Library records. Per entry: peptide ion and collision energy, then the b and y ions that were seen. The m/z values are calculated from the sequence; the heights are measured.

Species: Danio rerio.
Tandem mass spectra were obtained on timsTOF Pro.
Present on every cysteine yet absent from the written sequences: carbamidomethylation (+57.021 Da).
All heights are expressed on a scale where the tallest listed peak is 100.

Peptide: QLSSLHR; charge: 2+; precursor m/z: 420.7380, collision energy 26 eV
(242.15 | 37) = b2
(312.18 | 42) = y2
(425.26 | 13) = y3
(512.29 | 62) = y4
(599.33 | 100) = y5
(666.36 | 13) = b6
(712.41 | 26) = y6

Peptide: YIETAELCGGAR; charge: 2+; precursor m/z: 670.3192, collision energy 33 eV
(277.15 | 22) = b2
(360.20 | 100) = y4
(520.23 | 13) = y5
(633.31 | 65) = y6
(707.32 | 15) = b6
(762.36 | 46) = y7
(833.39 | 12) = y8
(934.44 | 27) = y9
(1063.48 | 78) = y10

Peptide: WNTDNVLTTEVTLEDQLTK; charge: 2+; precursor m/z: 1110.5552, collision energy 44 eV
(301.13 | 20) = b2
(361.24 | 45) = y3
(402.18 | 100) = b3
(489.30 | 47) = y4
(517.20 | 46) = b4
(604.33 | 100) = y5
(631.25 | 12) = b5
(730.32 | 95) = b6
(733.37 | 68) = y6
(843.40 | 76) = b7
(846.46 | 56) = y7
(944.45 | 46) = b8
(947.50 | 72) = y8
(1045.49 | 50) = b9
(1046.57 | 10) = y9
(1174.54 | 30) = b10
(1175.62 | 10) = y10
(1273.61 | 44) = b11
(1276.66 | 58) = y11
(1374.65 | 49) = b12
(1377.71 | 34) = y12
(1487.74 | 10) = b13
(1490.79 | 52) = y13

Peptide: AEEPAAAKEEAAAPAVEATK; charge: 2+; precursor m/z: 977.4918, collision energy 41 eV
(248.16 | 67) = y2
(319.20 | 76) = y3
(427.18 | 39) = b4
(448.24 | 51) = y4
(498.22 | 59) = b5
(547.31 | 98) = y5
(569.26 | 76) = b6
(640.29 | 25) = b7
(715.40 | 71) = y7
(786.44 | 18) = y8
(857.47 | 51) = y9
(897.43 | 78) = b9
(928.51 | 18) = y10
(1026.47 | 39) = b10
(1186.59 | 100) = y12

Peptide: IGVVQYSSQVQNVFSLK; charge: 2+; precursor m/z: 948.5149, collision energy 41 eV
(260.20 | 22) = y2
(270.18 | 100) = b3
(347.23 | 73) = y3
(369.25 | 83) = b4
(494.30 | 77) = y4
(497.31 | 14) = b5
(593.37 | 14) = y5
(660.37 | 42) = b6
(707.41 | 22) = y6
(747.40 | 44) = b7
(834.44 | 81) = b8
(835.47 | 35) = y7
(934.54 | 9) = y8
(962.49 | 22) = b9
(1061.56 | 12) = b10
(1062.59 | 77) = y9
(1149.63 | 43) = y10
(1236.66 | 21) = y11
(1303.66 | 29) = b12
(1399.72 | 41) = y12
(1402.73 | 10) = b13
(1527.78 | 9) = y13

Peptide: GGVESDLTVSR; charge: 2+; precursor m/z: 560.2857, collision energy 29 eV
(214.12 | 9) = b3
(262.15 | 9) = y2
(343.16 | 37) = b4
(361.22 | 29) = y3
(430.19 | 12) = b5
(462.27 | 67) = y4
(545.22 | 16) = b6
(575.35 | 45) = y5
(658.30 | 10) = b7
(690.38 | 32) = y6
(759.35 | 15) = b8
(777.41 | 100) = y7
(858.42 | 9) = b9
(906.45 | 70) = y8
(1005.52 | 22) = y9

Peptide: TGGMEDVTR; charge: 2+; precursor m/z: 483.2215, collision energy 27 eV
(216.10 | 50) = b3
(276.17 | 25) = y2
(347.14 | 11) = b4
(375.24 | 19) = y3
(490.26 | 100) = y4
(591.21 | 24) = b6
(619.30 | 46) = y5
(690.28 | 8) = b7
(750.35 | 36) = y6
(807.37 | 21) = y7
(864.39 | 8) = y8

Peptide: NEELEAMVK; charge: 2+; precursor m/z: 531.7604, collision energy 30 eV
(244.09 | 23) = b2
(246.18 | 37) = y2
(373.14 | 32) = b3
(377.22 | 49) = y3
(448.26 | 100) = y4
(486.22 | 23) = b4
(577.30 | 37) = y5
(615.26 | 14) = b5
(686.30 | 6) = b6
(690.39 | 38) = y6
(819.43 | 34) = y7
(948.47 | 6) = y8

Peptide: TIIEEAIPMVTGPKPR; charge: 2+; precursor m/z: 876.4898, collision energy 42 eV
(215.14 | 7) = b2
(272.17 | 5) = y2
(328.22 | 14) = b3
(400.27 | 1) = y3
(457.27 | 13) = b4
(497.32 | 6) = y4
(554.34 | 4) = y5
(586.31 | 15) = b5
(655.39 | 16) = y6
(657.35 | 61) = b6
(754.46 | 12) = y7
(770.43 | 21) = b7
(867.48 | 4) = b8
(885.50 | 3) = y8
(982.55 | 100) = y9
(998.52 | 3) = b9
(1095.63 | 18) = y10
(1097.59 | 2) = b10
(1166.67 | 9) = y11
(1198.64 | 1) = b11
(1295.71 | 2) = y12
(1424.76 | 5) = y13
(1537.84 | 1) = y14

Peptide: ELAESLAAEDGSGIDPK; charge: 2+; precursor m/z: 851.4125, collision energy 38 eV
(243.13 | 10) = b2
(244.17 | 100) = y2
(314.17 | 8) = b3
(359.19 | 48) = y3
(443.21 | 87) = b4
(472.28 | 9) = y4
(529.30 | 35) = y5
(530.25 | 54) = b5
(616.33 | 30) = y6
(643.33 | 19) = b6
(673.35 | 38) = y7
(714.37 | 80) = b7
(785.40 | 22) = b8
(788.38 | 23) = y8
(914.45 | 19) = b9
(917.42 | 44) = y9
(988.46 | 24) = y10
(1029.47 | 10) = b10
(1059.50 | 8) = y11
(1086.49 | 10) = b11
(1259.61 | 27) = y13
(1388.65 | 17) = y14
(1459.69 | 8) = y15

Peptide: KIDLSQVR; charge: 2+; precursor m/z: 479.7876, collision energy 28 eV
(357.21 | 27) = b3
(402.25 | 36) = y3
(470.30 | 50) = b4
(489.28 | 10) = y4
(557.33 | 24) = b5
(602.36 | 67) = y5
(717.39 | 100) = y6
(784.46 | 43) = b7
(830.47 | 40) = y7

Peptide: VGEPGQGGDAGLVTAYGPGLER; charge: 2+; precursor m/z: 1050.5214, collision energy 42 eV
(286.14 | 97) = b3
(304.16 | 55) = y2
(383.19 | 84) = b4
(474.27 | 55) = y4
(568.27 | 60) = b6
(571.32 | 31) = y5
(625.29 | 33) = b7
(628.34 | 36) = y6
(682.32 | 34) = b8
(791.40 | 91) = y7
(797.34 | 100) = b9
(862.44 | 55) = y8
(868.38 | 13) = b10
(925.40 | 37) = b11
(963.49 | 13) = y9
(1038.49 | 51) = b12
(1062.56 | 36) = y10
(1137.55 | 63) = b13
(1175.64 | 13) = y11
(1232.66 | 61) = y12
(1309.64 | 55) = b15
(1472.70 | 13) = b16

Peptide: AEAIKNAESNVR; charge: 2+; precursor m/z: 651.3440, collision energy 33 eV
(201.09 | 7) = b2
(272.12 | 60) = b3
(274.19 | 18) = y2
(385.21 | 48) = b4
(388.23 | 9) = y3
(475.26 | 50) = y4
(513.30 | 32) = b5
(604.30 | 42) = y5
(627.35 | 18) = b6
(675.34 | 79) = y6
(698.38 | 31) = b7
(789.38 | 100) = y7
(917.48 | 35) = y8
(1030.56 | 14) = y9
(1101.60 | 14) = y10